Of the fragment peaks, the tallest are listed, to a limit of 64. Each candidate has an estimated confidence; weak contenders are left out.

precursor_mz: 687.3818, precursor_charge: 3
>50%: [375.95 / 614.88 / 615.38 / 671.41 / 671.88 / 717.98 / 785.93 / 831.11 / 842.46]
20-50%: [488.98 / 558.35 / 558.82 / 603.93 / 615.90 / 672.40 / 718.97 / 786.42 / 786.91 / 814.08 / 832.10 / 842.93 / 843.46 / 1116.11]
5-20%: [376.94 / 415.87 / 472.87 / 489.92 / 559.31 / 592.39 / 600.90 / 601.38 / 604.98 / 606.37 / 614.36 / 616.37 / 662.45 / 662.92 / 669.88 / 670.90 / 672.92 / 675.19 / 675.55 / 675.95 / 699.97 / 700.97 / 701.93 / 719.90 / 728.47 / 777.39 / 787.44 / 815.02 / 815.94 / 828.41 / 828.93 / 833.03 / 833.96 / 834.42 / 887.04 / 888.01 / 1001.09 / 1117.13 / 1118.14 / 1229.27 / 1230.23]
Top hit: [+229.1629]-DTLQEANDILNN[+0.9840]LK[+229.1629], 90%; or [+229.1629]-DTLQEANDILN[+0.9840]NLK[+229.1629], 5%
Modifications: a TMT 6/10/11-plex tag on the N-terminus, deamidation on N12 and a TMT 6/10/11-plex tag on K14; Chemical formula: C83[13C]8H152N20[15N]2O31; Monoisotopic mass: 2059.1203 Da; Explained intensity: 60%; Cleavages seen: 8 of 13; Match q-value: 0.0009; From protein: Laminin subunit gamma-1 (LAMC1, P11047); Location: 1358-1371; Protein's organism: Homo sapiens; Residues whose order the peaks leave open: D1-A6
Marked peaks (best match): 375.95 is y1, 376.94 is y1 isotope, 415.87 is y5²⁺, 488.98 is y2, 489.92 is y2 isotope, 558.35 is b8²⁺, 603.93 is y3, 604.98 is y3 isotope, 614.88 is b9²⁺, 662.45 is b10-H2O²⁺, 669.88 is b4-NH3, 671.41 is b10²⁺, 699.97 is y4-H2O, 700.97 is y4-NH3, 701.93 is y4-NH3 isotope, 717.98 is y4, 718.97 is y4 isotope, 728.47 is b11²⁺, 785.93 is b12²⁺, 814.08 is y5-NH3, 815.02 is y5-NH3 isotope, 831.11 is y5, 832.10 is y5 isotope, 842.46 is b13²⁺, 887.04 is b6, 1001.09 is b7, 1116.11 is b8, 1117.13 is b8 isotope, 1229.27 is b9, 1230.23 is b9 isotope

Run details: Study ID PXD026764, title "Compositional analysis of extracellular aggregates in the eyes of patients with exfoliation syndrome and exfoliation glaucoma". Organism: Homo sapiens. Sample conditions: material: lens capsule; fraction: 23% acetonitrile elution step. Proteins were proteolysed with trypsin. Measured on Orbitrap Fusion (CID). Fragment tolerance: 0.5 m/z.